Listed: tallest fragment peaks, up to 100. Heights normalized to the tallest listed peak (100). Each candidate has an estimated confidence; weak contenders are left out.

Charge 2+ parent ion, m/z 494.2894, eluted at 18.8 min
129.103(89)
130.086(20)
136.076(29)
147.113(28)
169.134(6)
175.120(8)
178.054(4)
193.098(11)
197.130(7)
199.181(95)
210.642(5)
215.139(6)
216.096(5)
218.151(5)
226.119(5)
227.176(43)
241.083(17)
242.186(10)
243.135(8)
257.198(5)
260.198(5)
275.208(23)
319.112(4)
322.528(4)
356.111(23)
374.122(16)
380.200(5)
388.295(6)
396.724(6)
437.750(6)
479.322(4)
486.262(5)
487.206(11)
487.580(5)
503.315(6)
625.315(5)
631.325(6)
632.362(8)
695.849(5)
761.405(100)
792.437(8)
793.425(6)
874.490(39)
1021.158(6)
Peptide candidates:
1. ILEEDIKK - almost certain
Molecular formula: C44H78N10O15 | Calculated monoisotopic mass: 986.5648 Da | Mass error: -0.6 ppm | Matched intensity: 76% | Backbone bonds with an ion: 7 of 7 | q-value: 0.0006 | Protein match: 26S proteasome regulatory subunit 7 (psmC2, Q86JA1) | Protein's organism: Dictyostelium discoideum | Residues whose order the peaks leave open: none
Matched peaks: {"y1": 147.113, "y2": 275.208, "y3": 388.295, "y4": 503.315, "y5": 632.362, "y6": 761.405, "y7": 874.490, "y7^2+": 437.750, "b2": 227.176, "y1-H2O": 129.103, "y1-NH3": 130.086, "y2-H2O": 257.198, "a2": 199.181, "int. LE-CO": 215.139, "int. IK": 242.186, "int. LE": 243.135, "int. EED-H2O": 356.111, "int. EED": 374.122, "int. LEED": 487.206}

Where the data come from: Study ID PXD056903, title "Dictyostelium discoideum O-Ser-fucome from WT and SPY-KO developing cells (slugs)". Sample source (organism): Dictyostelium discoideum. Sample details: strain: AX3; genotype: wild type; treatment: immunoprecipitation with anti-O-Ser-fucose antibody; extract: anti-FOS immunoprecipitate. Enzymatic digestion was performed using trypsin. The peptide ions were fragmented by HCD; the mass spectrometer was Q Exactive Plus.